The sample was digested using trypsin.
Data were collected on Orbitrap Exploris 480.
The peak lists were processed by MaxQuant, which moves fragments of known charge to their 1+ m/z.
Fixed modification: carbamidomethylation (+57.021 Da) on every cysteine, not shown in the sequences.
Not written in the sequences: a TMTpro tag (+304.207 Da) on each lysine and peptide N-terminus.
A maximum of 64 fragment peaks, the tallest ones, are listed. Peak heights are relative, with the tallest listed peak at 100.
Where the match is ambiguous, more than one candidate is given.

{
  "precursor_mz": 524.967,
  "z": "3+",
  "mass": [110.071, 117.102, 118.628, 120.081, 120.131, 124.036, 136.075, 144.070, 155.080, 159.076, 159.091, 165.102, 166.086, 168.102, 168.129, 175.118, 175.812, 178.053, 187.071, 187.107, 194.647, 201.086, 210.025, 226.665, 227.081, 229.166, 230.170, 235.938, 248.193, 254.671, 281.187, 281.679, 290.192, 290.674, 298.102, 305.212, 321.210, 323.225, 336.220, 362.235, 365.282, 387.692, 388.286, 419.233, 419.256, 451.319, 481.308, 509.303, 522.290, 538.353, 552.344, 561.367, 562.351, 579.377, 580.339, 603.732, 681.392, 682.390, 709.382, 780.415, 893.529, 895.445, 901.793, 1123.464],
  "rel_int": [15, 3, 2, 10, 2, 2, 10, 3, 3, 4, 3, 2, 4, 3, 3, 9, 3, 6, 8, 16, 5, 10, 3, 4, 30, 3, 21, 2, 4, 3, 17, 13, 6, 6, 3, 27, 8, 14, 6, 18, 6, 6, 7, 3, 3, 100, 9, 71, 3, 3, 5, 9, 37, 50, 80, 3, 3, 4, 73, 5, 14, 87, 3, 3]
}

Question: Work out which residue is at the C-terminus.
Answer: It is lysine (K).

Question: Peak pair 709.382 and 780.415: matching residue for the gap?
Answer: The residue mass of alanine (A) is 71.037, which matches the gap of 71.033.

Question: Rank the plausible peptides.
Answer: GFAEADVQK, 0.99

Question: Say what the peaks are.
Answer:
y(1): 451.319
y(2): 579.377
y(2)++: 290.192
b(1): 362.235
b(2): 509.303
b(3): 580.339
b(4): 709.382
b(5): 780.415
b(6): 895.445
y(2)-H2O: 561.367
y(2)-NH3: 562.351
y(2)-NH3++: 281.679
a(2): 481.308
a(3): 552.344
internal AD-CO: 159.076
internal AD: 187.071
internal AE: 201.086
imm F: 120.081
cleaved tag: 305.212

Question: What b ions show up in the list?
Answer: b1, b2, b3, b4, b5 and b6.

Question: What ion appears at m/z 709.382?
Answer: Peak m/z 709.382 -> b(4): the first 4 residues (GFAE), charge 1+.

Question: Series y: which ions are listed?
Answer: y1 and y2.

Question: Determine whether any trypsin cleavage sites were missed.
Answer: There are none.